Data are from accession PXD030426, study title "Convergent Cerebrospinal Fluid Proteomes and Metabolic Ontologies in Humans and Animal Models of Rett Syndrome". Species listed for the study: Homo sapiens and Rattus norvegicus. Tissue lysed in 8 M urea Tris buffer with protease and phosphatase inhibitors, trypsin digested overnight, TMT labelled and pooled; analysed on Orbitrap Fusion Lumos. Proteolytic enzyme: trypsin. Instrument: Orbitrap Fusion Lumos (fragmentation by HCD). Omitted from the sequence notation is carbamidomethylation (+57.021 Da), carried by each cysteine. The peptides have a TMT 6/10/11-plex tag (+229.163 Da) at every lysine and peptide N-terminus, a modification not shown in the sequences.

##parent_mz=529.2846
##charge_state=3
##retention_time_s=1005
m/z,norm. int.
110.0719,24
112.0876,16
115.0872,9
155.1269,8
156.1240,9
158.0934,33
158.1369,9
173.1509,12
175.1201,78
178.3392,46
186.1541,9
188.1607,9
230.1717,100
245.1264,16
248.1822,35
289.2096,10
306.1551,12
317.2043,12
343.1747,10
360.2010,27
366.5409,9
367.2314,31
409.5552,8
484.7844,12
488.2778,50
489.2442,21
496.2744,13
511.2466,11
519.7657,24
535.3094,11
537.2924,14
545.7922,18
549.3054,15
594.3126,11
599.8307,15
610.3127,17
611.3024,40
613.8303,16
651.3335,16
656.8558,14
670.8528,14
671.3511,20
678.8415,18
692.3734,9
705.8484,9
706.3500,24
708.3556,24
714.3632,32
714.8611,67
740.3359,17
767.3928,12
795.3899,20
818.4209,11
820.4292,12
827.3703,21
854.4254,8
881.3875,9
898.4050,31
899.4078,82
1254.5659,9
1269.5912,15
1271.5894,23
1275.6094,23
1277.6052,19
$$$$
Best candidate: HEDKEENAR
P(correct): 99%
Mods: only the fixed ones; Chemical formula: C60[13C]8H110N18[15N]2O23; Calculated monoisotopic mass: 1584.8262 Da; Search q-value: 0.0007; Protein match: Contactin-4 (CNTN4, Q8IWV2); Protein positions: 843-851; Measured neutral mass: 1584.832 Da
Marked peaks: {"175.1201": "y1", "360.2010": "y3", "489.2442": "y4", "245.1264": "y4++", "488.2778": "y6++", "545.7922": "y7++", "610.3127": "y8++", "367.2314": "b1", "496.2744": "b2", "611.3024": "b3", "306.1551": "b3++", "484.7844": "b4++", "549.3054": "b5++", "613.8303": "b6++", "670.8528": "b7++", "158.0934": "y1-NH3", "343.1747": "y3-NH3", "110.0719": "immonium H", "112.0876": "immonium R-NH3", "230.1717": "whole tag", "671.3511": "b7++ isotope"}